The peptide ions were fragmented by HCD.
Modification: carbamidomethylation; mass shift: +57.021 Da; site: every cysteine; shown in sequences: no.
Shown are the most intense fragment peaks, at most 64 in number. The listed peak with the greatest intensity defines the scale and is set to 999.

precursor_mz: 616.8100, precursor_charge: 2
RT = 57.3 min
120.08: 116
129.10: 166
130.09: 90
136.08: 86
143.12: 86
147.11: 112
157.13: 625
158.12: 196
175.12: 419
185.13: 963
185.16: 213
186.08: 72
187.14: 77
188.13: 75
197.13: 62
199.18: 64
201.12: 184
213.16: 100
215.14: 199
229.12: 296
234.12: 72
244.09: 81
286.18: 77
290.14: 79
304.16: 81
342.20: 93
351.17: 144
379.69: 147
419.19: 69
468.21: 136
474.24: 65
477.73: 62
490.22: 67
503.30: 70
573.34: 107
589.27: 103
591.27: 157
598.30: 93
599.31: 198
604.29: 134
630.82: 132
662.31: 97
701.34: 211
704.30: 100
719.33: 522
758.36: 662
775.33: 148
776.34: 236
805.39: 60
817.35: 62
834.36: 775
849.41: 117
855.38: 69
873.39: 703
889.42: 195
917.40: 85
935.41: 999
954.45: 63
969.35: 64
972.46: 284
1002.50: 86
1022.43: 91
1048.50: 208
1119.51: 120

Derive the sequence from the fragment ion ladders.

In neutral form, the 2+ precursor at m/z 616.8100 has a mass of 1231.605 Da.

Take water plus a proton (19.018) as the start and read the y series from the C-terminus:
y1 175.12: +156.10 = R
y2 290.14: +115.02 = D
y3 419.19: +129.05 = E
y4 490.22: +71.03 = A
y5 591.27: +101.05 = T
y6 662.31: +71.04 = A
y7 719.33: +57.02 = G
y8 834.36: +115.03 = perhaps D
y9 935.41: +101.05 = T
y10 1048.50: +113.09 = L/I
MH+ minus the last y ion: 184.11 = a gap that could be A + L/I

Result: <184.11>LT<115.03>GATAEDR, incomplete where a mass is shown. Each L may be isoleucine.

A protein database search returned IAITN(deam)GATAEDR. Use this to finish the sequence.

Gap 184.11 -> IA (184.121)
Gap 115.03 -> N(deam) (115.027)
Peptide mass: 1231.604 Da (calculated).

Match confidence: confident
Matched peaks: 157.13 is a2, 175.12 is y1, 185.13 is b2, 187.14 is IT-CO internal, 197.13 is IT-H2O internal, 215.14 is IT internal, 244.09 is N(deam)GA internal, 286.18 is AIT internal, 290.14 is y2, 419.19 is y3, 468.21 is y9++, 490.22 is y4, 591.27 is y5, 662.31 is y6, 719.33 is y7, 834.36 is y8, 917.40 is y9-H2O, 935.41 is y9, 1048.50 is y10